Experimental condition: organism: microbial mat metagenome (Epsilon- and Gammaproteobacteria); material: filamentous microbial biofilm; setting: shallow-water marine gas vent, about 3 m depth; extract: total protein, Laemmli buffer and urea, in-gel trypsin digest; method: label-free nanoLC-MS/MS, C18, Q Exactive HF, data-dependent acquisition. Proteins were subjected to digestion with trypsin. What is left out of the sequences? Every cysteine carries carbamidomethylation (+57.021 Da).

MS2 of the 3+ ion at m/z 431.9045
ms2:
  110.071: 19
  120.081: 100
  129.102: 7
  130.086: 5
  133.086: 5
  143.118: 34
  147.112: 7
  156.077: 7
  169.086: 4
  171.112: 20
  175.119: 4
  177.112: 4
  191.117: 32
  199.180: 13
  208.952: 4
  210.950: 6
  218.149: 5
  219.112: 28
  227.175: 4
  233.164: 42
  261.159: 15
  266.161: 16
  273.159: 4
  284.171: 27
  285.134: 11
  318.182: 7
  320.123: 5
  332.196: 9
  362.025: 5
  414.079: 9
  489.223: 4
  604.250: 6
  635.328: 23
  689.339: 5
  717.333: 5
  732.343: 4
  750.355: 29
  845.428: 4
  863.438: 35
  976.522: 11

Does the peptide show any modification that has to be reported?
No, nothing to report.

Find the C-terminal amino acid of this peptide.
K, that is, lysine.

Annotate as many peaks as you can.
y1 +K: 147.112
y2 +H: 284.171
y5 +GFF: 635.328
y6 +D: 750.355
y7 +L: 863.438
y8 +L: 976.522
b2 +VA: 171.112
b3 +F: 318.182
y1-H2O: 129.102
y1-NH3: 130.086
y2-H2O: 266.161
y6-H2O: 732.343
y7-H2O: 845.428
a2: 143.118
internal AF-CO: 191.117
internal LL-CO: 199.180
internal AF: 219.112
internal LL: 227.175
internal FL-CO: 233.164
internal FL: 261.159
internal FH: 285.134
internal DGF: 320.123
internal AFL: 332.196
internal GFFH: 489.223
Imm-H: 110.071
Imm-F: 120.081

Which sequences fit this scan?
VAFLLDGFFHK
Posterior probability: 99%

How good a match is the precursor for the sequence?
The m/z should be 431.9045 in theory, so the error is -0.1 ppm.

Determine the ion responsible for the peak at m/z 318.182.
At m/z 318.182 the ion is b3, which denotes the first 3 residues (VAF), charge 1+.